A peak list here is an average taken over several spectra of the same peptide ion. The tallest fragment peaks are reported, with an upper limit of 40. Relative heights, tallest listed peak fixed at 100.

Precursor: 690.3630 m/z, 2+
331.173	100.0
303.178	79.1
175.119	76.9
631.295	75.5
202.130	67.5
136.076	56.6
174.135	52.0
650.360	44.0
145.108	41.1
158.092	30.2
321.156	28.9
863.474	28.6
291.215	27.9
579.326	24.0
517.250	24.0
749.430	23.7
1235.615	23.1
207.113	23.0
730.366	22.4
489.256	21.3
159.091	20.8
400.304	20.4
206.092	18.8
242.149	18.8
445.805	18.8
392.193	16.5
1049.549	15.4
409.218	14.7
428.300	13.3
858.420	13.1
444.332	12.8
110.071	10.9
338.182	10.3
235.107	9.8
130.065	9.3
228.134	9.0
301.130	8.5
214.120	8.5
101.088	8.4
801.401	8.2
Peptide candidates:
  (itraq4)-GEWNVAGIAYR (99%)
Modified residues: an iTRAQ 4-plex tag on the N-terminus
Molecular formula: C60[13C]3H94N17[15N]O17
Bond coverage: 10 of 10
Assignments: 136.076 immonium Y, 145.108 intact tag, 158.092 y_1-NH3, 159.091 immonium W, 174.135 a_1, 175.119 y_1, 202.130 b_1, 207.113 internal AY-CO, 214.120 internal NV, 228.134 internal VAG, 235.107 internal AY, 242.149 internal AGI, 301.130 internal WN, 303.178 a_2, 321.156 y_2-NH3, 331.173 b_2, 338.182 y_2, 392.193 y_3-NH3, 409.218 y_3, 489.256 a_3, 517.250 b_3, 579.326 y_5, 631.295 b_4, 650.360 y_6, 730.366 b_5, 749.430 y_7, 801.401 b_6, 858.420 b_7, 863.474 y_8, 1049.549 y_9

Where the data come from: This sample is of Arabidopsis thaliana origin. Tandem mass spectra were obtained by HCD.